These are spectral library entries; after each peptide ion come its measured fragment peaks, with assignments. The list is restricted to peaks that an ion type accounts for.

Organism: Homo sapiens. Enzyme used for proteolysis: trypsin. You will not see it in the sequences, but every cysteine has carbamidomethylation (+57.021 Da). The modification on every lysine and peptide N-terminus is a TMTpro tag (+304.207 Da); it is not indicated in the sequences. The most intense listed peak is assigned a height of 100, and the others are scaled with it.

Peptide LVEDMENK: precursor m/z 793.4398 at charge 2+
305.213 ... 92 <intact tag>
390.303 ... 47 <a1>
418.298 ... 100 <b1>
451.319 ... 63 <y1>
517.365 ... 35 <b2>
565.362 ... 28 <y2>
646.409 ... 23 <b3>
694.404 ... 22 <y3>
761.435 ... 73 <b4>
825.444 ... 38 <y4>
892.474 ... 21 <b5>
940.470 ... 21 <y5>
1021.517 ... 26 <b6>
1069.513 ... 21 <y6>
1135.559 ... 14 <b7>
1168.582 ... 17 <y7>
Confidence: 99%